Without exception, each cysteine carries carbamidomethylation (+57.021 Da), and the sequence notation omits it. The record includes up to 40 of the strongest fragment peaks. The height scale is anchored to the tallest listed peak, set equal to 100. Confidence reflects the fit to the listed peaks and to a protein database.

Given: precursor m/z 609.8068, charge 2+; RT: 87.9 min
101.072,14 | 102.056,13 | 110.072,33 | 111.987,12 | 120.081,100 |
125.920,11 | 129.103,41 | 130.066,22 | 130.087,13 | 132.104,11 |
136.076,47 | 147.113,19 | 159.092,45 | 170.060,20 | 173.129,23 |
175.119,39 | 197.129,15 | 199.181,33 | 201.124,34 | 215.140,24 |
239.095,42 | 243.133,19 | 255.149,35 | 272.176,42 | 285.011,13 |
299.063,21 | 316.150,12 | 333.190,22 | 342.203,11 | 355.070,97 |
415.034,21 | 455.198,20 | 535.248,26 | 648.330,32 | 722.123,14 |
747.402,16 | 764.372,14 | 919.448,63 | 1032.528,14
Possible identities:
1) WLGDVLSN[Deamidated]ASR [0.90]
Mods: deamidation on N8 | Theoretical neutral mass: 1217.6041 Da | Error: -4.1 ppm | Matched intensity: 28% | Protein match: Acid sphingomyelinase-like phosphodiesterase 3b (Smpdl3b, P58242) | Taxon: Mus musculus | Neutral mass: 1217.599 Da
Matched peaks: y1 175.119; y3 333.190; y5 535.248; y6 648.330; y7 747.402; y9 919.448; y10 1032.528; a2 272.176; int. LSN[Deamidated] 316.150; imm. W 159.092

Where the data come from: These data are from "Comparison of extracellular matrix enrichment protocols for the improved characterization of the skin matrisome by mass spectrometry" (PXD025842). The sample derives from Mus musculus. Sample details: material: back skin; extract: enzymatic decellularization (phospholipase A2). The peptides come from proteins digested with trypsin. Note that the instrument was Q Exactive HF.